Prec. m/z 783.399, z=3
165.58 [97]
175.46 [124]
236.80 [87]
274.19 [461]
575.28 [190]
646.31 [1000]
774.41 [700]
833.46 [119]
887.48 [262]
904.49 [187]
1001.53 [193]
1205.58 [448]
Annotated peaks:
274.19  y2 +VR
575.28  y5 +GDE
646.31  y6 +A
774.41  y7 +K
887.48  y8 +L
1001.53  y9 +N
833.46  b7
904.49  b8 +A
1205.58  b11 +GED
Peptide candidates:
1. VSDRVYIAGEDAANLKAGDEVR: 90%
Modified residues: none
Theoretical neutral mass: 2347.1768 Da
Share of listed intensity explained: 92%
Cleavages seen: 9 of 21
Residues the ladder does not order: V1-I7, G9-D11, G18-E20, V21-R22

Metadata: The sample originates from Nitrososphaera viennensis EN76. Recorded for this sample: strain: EN76; material: cells; treatment: copper limitation (TETA chelator); time: 13 days; extract: TRIzol protein extract. Digestion of the proteins employed trypsin. Analysis was carried out on Q Exactive Plus. Fragment m/z values are singly charged equivalents where a charge could be assigned, and as recorded otherwise.